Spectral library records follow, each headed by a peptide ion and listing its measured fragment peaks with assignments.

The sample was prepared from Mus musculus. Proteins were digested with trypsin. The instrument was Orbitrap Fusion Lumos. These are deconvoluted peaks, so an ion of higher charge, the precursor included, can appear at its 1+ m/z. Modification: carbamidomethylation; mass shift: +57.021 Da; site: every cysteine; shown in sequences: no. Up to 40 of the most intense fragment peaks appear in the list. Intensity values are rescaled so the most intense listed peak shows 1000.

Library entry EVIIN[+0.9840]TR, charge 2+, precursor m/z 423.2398
110.0713   11 / 120.0806   105 /
129.1021   97 / 136.0756   125 /
147.1124   45 / 156.1011   11 /
173.1281   14 / 175.1188   76 [y1] /
178.2837   14 / 182.0805   23 /
183.1125   167 / 183.1483   36 /
185.1638   13 / 197.1278   14 /
199.1803   107 [internal II-28] / 201.1230   473 [a2] /
211.1069   51 [b2-18] / 211.1432   13 /
215.1388   15 / 227.1748   24 [internal II] /
229.1176   219 [b2] / 260.1964   13 /
276.1660   1000 [y2] / 296.1962   41 /
309.1844   15 [y5(2+)] / 324.1909   94 [b3-18] /
342.2017   42 [b3] / 390.2086   47 /
391.1926   661 [y3] / 400.2291   11 /
404.8316   34 / 405.1773   13 /
456.2289   59 / 503.2931   40 /
504.2766   559 [y4] / 561.2937   16 /
580.3118   18 / 616.3760   45 /
617.3602   509 [y5] / 632.3089   14
Assignment confidence: high, 99%

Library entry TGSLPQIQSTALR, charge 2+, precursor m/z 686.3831
129.1023   41 / 136.0755   31 /
147.1124   26 / 175.1185   29 [y1] /
226.1178   39 [internal PQ] / 228.0977   52 [b3-18] /
240.1337   19 [internal GSL-18] / 246.1079   90 [b3] /
258.1441   14 [internal GSL] / 303.1768   44 /
313.1867   34 / 331.1975   28 [a4] /
341.1793   47 [b4-18] / 356.0673   14 /
359.1922   13 [b4] / 429.0875   19 /
431.0855   47 / 440.2127   14 /
544.7559   26 / 547.3209   18 [y5] /
591.2762   28 / 595.2802   12 /
604.2873   15 / 613.2991   37 /
645.6344   12 / 654.8031   73 /
662.3095   14 / 669.3260   18 /
675.3777   56 [y6] / 677.8282   57 /
766.3780   29 / 788.4610   57 [y7] /
916.5179   31 [y8] / 919.4390   12 /
933.4626   33 / 1013.5720   1000 [y9] /
1062.5046   27 / 1126.6556   19 [y10] /
1175.5897   31 / 1878.8615   63
Assignment confidence: high, 99%